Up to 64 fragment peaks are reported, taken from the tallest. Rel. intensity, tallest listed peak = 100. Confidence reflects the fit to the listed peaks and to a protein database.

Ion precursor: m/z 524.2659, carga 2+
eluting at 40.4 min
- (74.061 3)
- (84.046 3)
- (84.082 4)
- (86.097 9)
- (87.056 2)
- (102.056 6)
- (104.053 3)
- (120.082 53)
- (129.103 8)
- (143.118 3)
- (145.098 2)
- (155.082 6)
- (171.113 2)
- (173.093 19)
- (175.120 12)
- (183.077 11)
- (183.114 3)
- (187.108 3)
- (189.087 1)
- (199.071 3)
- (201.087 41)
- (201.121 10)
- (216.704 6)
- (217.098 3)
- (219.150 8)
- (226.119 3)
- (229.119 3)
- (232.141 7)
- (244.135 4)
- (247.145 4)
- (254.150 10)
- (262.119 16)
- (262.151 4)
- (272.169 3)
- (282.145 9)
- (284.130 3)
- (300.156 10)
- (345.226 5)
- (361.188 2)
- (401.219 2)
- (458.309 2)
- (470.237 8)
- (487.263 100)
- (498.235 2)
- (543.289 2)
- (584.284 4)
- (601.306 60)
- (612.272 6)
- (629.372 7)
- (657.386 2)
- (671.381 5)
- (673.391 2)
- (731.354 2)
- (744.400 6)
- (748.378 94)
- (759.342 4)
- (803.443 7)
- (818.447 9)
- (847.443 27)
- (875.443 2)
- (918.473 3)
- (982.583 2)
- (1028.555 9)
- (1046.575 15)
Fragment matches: 84.046 Imm-E-H2O, 87.056 Imm-N, 102.056 a(1), 120.082 Imm-F, 143.118 int(AV-CO), 171.113 int(AV), 173.093 a(2), 175.120 y(1), 183.077 b(2)-H2O, 201.087 b(2), 219.150 int(VF-CO), 226.119 int(PQ), 244.135 y(4)^2+, 247.145 int(VF), 262.119 int(FN), 262.151 y(2), 282.145 b(3)-H2O, 300.156 b(3), 361.188 int(VFN), 470.237 y(4)-NH3, 487.263 y(4), 584.284 y(5)-NH3, 601.306 y(5), 731.354 y(6)-NH3, 748.378 y(6), 847.443 y(7), 918.473 y(8)
ID: EAVFNPQSR
Certainty: confident, 99%
Also possible: none
Modified residues: none | Monoisotopic mass: 1046.5145 Da | Bond coverage: 7 of 8 | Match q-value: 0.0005 | From protein: Cullin-7 (CUL7, Q14999) | Neutral mass: 1046.517 Da
Probable co-eluting peptide: EDSSGNLLGR, 2+, precursor 524.26. Ions: 232.141 y(2), 345.226 y(3), 458.309 y(4), 629.372 y(6), 803.443 y(8)

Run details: Organism(s): Homo sapiens. Recorded for this sample: extract: MHC class I immunoprecipitated peptides. Digestion protocol: none (no protease). The spectra were recorded on orbitrap.